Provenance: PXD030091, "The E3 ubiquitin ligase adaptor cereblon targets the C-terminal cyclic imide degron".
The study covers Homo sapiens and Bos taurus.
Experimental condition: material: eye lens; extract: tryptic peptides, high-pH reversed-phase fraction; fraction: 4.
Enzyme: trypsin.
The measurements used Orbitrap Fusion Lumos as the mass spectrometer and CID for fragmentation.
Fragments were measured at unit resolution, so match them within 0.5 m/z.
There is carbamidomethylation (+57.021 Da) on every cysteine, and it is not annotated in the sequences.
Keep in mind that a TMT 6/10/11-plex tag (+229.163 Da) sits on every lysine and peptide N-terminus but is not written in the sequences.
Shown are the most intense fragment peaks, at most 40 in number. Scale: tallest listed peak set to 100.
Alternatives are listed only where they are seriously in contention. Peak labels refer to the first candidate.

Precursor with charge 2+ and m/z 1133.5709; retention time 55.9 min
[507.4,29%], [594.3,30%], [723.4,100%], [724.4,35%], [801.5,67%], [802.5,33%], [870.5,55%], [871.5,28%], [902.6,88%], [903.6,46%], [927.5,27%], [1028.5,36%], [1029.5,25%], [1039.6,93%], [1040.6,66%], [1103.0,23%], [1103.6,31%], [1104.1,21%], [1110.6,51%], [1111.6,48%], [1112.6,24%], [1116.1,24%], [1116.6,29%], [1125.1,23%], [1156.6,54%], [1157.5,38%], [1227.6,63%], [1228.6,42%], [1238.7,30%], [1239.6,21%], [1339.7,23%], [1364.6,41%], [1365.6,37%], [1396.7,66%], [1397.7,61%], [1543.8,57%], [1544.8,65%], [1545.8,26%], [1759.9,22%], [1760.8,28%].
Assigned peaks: 507.4 b(2), 594.3 b(3), 723.4 b(4), 724.4 b(4) isotope, 801.5 y(7), 802.5 y(7) isotope, 870.5 b(5), 871.5 b(5) isotope, 902.6 y(8), 903.6 y(8) isotope, 927.5 b(6), 1028.5 b(7), 1029.5 b(7) isotope, 1039.6 y(9), 1040.6 y(9) isotope, 1110.6 y(10), 1156.6 b(8), 1157.5 b(8) isotope, 1227.6 b(9), 1228.6 b(9) isotope, 1238.7 y(11), 1239.6 y(11) isotope, 1339.7 y(12), 1364.6 b(10), 1365.6 b(10) isotope, 1396.7 y(13), 1397.7 y(13) isotope, 1543.8 y(14), 1544.8 y(14) isotope, 1759.9 y(16), 1760.8 y(16) isotope
First choice: NYSEFGTQAHTGQLQSIR (99%)
Formula: C95[13C]4H153N28[15N]O32 | Calculated mass: 2265.1341 Da | Intensity explained: 85% | Bond coverage: 10 of 17 | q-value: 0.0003 | From protein: Beta-crystallin A2 (CRYBA2, P26444) | Taxon: Bos taurus | Precursor neutral mass: 2265.127 Da | Order not fixed by the main ion series: N1-Y2, G12-R18